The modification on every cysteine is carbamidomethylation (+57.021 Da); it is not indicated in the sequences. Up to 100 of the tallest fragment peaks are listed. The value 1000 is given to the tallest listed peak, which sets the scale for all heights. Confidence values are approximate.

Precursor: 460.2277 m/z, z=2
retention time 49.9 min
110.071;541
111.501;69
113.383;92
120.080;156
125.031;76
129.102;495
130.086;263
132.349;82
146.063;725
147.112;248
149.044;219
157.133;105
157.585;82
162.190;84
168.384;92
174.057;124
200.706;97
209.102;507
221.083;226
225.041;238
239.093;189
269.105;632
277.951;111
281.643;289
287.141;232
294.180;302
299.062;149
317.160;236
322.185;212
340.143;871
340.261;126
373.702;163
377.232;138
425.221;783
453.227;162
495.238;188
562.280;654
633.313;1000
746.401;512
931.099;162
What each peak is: y_1 +K = 147.11, y_2 +F = 294.18, y_3 +M = 425.22, y_4 +H = 562.28, y_4++ = 281.64, y_5 +A = 633.31, y_5++ = 317.16, y_6 +L = 746.40, y_6++ = 373.70, b_1 +[Acetyl]-M = 174.06, b_2 +L = 287.14, b_4 +AH = 495.24, y_1-H2O = 129.10, y_1-NH3 = 130.09, a_1 = 146.06, AH internal = 209.10, HM internal = 269.11, LAH internal = 322.19, AHM internal = 340.14, LAHM internal = 453.23, immonium H = 110.07, immonium F = 120.08
Proposed sequence: [Acetyl]-MLAHMFK (prob. 99%)
Modified residues: acetylation on the N-terminus
Share of listed intensity explained: 80%
Observed mass: 918.441 Da
Order not fixed by the main ion series: none

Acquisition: The specimen is from Homo sapiens. Note that fragmentation was by HCD.